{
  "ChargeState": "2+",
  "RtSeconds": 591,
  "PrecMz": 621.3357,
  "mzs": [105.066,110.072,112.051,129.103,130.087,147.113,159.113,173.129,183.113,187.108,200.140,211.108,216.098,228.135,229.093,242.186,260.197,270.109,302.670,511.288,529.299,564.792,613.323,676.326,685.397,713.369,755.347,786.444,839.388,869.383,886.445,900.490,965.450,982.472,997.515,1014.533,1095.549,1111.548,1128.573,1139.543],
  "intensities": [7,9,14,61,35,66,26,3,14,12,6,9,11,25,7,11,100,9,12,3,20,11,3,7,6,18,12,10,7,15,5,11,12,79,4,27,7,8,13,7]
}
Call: INNNTRPGDLK
Est. probability: 0.99
Modifications: none; Mass error: +3.6 ppm; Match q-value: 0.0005
Peak annotations: y1-H2O 129.103 | y1-NH3 130.087 | y1 147.113 | a2 200.140 | b2-NH3 211.108 | internal NT 216.098 | b2 228.135 | internal NN 229.093 | y2-H2O 242.186 | y2 260.197 | internal PGD 270.109 | y5-H2O 511.288 | y5 529.299 | y10(2+) 564.792 | y6 685.397 | b6 713.369 | y7 786.444 | y8 900.490 | b9-NH3 965.450 | b9 982.472 | y9-NH3 997.515 | y9 1014.533 | b10 1095.549 | y10-NH3 1111.548 | y10 1128.573

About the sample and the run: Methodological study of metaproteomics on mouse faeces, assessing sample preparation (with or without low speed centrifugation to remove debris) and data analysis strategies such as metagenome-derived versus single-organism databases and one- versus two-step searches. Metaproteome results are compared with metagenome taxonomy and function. Sample conditions: organism: mouse gut metagenome; material: faeces. The proteins were cleaved with trypsin. Spectra were acquired by HCD fragmentation; the instrument was Q Exactive HF.